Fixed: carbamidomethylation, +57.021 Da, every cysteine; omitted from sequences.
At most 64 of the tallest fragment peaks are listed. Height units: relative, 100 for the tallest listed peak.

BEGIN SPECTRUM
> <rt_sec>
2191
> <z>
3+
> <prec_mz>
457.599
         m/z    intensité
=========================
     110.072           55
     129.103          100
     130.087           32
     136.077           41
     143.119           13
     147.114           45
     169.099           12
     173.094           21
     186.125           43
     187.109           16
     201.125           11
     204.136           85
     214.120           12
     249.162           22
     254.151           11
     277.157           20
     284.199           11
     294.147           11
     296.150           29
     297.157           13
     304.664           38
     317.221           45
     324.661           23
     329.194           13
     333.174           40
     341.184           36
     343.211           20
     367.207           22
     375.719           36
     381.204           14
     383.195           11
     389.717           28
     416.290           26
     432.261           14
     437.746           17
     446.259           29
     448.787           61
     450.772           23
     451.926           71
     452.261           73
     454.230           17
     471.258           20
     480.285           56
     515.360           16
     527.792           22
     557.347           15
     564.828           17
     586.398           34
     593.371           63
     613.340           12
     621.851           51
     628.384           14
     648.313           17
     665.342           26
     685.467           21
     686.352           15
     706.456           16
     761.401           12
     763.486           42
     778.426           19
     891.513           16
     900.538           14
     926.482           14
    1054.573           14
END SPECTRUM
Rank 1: KNVEHGIIYIGK [99%]
Elemental formula: C63H103N17O17 | Theoretical neutral mass: 1369.7718 Da | Cleavages seen: 10 of 11 | Neutral mass: 1369.775 Da | Stretches of unproven order: V3-E4
Labelled peaks:
  110.072 imm(H)
  129.103 y_1-H2O
  130.087 y_1-NH3
  136.077 imm(Y)
  147.114 y_1
  186.125 y_2-H2O
  187.109 y_2-NH3
  204.136 y_2
  214.120 internal NV
  249.162 internal IY-CO
  277.157 internal IY
  284.199 internal GII
  296.150 b_5-NH3^2+
  304.664 b_5^2+
  317.221 y_3
  324.661 b_6-NH3^2+
  333.174 b_6^2+
  381.204 b_7-NH3^2+
  389.717 b_7^2+
  437.746 b_8-NH3^2+
  446.259 b_8^2+
  450.772 y_8^2+
  451.926 precursor-NH3^3+
  452.261 precursor-NH3^3+ M+1
  454.230 b_4-NH3
  471.258 b_4
  480.285 y_4
  527.792 b_9^2+
  564.828 y_10^2+
  593.371 y_5
  613.340 y_11-NH3^2+
  621.851 y_11^2+
  648.313 b_6-NH3
  665.342 b_6
  706.456 y_6
  761.401 b_7-NH3
  778.426 b_7
  891.513 b_8
  900.538 y_8
  1054.573 b_9

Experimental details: Species sampled: Homo sapiens. MS2 fragmentation method: HCD.